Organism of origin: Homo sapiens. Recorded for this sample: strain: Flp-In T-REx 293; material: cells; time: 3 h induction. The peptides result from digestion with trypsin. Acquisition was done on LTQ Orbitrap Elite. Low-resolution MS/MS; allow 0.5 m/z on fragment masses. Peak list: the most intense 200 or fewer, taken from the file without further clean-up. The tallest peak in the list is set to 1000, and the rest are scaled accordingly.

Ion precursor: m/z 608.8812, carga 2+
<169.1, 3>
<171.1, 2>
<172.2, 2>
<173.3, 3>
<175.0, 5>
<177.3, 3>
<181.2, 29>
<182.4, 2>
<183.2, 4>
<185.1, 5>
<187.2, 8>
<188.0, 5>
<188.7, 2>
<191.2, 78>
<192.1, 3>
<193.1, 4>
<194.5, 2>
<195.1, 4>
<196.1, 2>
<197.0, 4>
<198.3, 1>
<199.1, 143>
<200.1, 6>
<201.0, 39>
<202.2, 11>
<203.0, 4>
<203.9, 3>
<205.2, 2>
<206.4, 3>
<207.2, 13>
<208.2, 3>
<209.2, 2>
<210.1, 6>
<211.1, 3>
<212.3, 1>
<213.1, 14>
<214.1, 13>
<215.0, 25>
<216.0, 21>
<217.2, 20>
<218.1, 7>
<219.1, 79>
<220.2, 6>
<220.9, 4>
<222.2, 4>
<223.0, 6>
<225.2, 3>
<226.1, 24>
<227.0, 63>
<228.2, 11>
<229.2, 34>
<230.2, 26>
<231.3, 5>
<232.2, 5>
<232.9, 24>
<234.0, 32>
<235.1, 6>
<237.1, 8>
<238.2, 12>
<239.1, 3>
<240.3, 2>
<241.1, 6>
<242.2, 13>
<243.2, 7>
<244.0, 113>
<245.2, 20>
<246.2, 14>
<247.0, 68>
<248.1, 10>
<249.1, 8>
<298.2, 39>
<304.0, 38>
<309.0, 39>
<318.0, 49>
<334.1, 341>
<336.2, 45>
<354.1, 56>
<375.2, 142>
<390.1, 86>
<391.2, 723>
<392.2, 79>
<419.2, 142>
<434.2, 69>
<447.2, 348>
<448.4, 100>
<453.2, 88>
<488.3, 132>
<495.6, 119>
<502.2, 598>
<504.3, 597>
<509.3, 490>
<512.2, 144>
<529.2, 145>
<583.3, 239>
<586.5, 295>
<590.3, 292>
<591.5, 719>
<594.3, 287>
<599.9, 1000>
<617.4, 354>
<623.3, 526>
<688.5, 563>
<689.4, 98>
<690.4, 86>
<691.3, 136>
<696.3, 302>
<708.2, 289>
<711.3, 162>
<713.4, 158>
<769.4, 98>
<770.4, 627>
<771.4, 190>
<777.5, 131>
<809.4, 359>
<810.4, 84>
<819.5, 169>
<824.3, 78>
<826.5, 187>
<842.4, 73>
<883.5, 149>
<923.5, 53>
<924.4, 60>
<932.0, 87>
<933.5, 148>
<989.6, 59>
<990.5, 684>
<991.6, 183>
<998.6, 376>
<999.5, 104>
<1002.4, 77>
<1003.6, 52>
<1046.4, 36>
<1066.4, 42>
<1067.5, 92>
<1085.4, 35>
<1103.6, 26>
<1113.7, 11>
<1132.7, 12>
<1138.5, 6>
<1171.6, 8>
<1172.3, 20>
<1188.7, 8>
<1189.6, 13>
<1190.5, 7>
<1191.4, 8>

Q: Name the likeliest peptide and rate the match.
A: LIGNMALLPIR(+6.02) (high)

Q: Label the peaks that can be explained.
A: p-H2O²⁺ at 599.9, y3 at 391.2, y9 at 990.5, y4 at 504.3, y6 at 688.5, b8-NH3 at 809.4, y5 at 617.4, b7-NH3 at 696.3, b6-NH3 at 583.3, b8 at 826.5, y9 M+1 at 991.6, y7 at 819.5, b7 at 713.4, y8 at 933.5, b5 at 529.2, b5-NH3 at 512.2, a2 at 199.1, y6 M+1 at 689.4, b8-NH3 M+1 at 810.4, y3 M+1 at 392.2, b2 at 227.0, b9 at 923.5, y1 at 181.2, y10 at 1103.6